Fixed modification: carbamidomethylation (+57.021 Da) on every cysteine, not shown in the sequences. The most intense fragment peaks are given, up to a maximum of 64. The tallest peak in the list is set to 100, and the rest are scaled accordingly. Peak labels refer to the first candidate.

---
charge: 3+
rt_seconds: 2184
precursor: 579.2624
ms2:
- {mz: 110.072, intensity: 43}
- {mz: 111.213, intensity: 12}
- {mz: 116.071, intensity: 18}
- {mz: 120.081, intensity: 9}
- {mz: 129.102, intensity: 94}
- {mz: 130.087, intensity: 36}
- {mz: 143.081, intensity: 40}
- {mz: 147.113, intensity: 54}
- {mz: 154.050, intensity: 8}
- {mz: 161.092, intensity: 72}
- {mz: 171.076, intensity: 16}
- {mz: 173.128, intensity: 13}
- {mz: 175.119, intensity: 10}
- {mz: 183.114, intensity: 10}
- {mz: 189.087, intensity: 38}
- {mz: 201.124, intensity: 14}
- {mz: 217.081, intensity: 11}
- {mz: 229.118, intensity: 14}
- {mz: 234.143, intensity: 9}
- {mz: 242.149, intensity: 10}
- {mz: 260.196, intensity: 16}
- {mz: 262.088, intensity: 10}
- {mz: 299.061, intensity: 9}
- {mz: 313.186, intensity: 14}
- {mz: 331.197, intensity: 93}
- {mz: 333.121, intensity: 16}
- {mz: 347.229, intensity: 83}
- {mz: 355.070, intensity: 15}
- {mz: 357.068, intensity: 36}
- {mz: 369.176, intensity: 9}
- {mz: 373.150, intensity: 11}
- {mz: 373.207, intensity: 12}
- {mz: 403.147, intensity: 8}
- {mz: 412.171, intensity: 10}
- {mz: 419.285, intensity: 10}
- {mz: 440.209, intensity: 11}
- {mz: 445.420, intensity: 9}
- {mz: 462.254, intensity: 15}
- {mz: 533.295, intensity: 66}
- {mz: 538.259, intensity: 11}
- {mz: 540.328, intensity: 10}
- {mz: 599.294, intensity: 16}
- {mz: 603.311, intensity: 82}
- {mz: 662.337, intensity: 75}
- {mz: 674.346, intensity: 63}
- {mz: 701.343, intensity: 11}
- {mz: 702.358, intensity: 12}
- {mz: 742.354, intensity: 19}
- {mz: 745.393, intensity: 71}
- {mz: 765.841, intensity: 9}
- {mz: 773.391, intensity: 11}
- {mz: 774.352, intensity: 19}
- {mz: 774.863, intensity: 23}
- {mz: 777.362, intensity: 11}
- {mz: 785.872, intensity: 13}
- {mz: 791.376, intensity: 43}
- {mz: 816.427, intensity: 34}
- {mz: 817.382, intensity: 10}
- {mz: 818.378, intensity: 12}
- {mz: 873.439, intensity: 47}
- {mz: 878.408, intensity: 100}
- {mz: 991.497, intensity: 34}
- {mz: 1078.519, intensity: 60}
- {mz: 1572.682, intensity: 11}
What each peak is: y1+ at 147.113, y2+ at 260.196, y3+ at 347.229, y4+ at 462.254, y5+ at 533.295, y6+ at 662.337, y7+ at 791.376, y8+ at 878.408, y9+ at 991.497, y10+ at 1078.519, y14++ at 774.352, b2+ at 189.087, b7++ at 373.150, y1-H2O+ at 129.102, y1-NH3+ at 130.087, y11-H2O++ at 599.294, y14-CH4SO++ at 742.354, y14-NH3++ at 765.841, b2-H2O+ at 171.076, a2+ at 161.092, int(SL-CO) at 173.128, int(SL-H2O) at 183.114, int(SL) at 201.124, int(SE) at 217.081, int(M[Oxidation]N) at 262.088, int(M[Oxidation]NA) at 333.121, int(EADS) at 403.147, immonium H at 110.072
Leading candidate: TSM[Oxidation]NAHSLSEEADSLK
Assignment confidence: very strong, 99%
Modifications: oxidation on M3; Protein match: A-kinase anchor protein 9 (AKAP9, Q99996); Location: 2370-2385; Measured neutral mass: 1734.765 Da

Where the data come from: Taxon: Homo sapiens. Enzyme used for proteolysis: trypsin. Method used for fragmentation: HCD.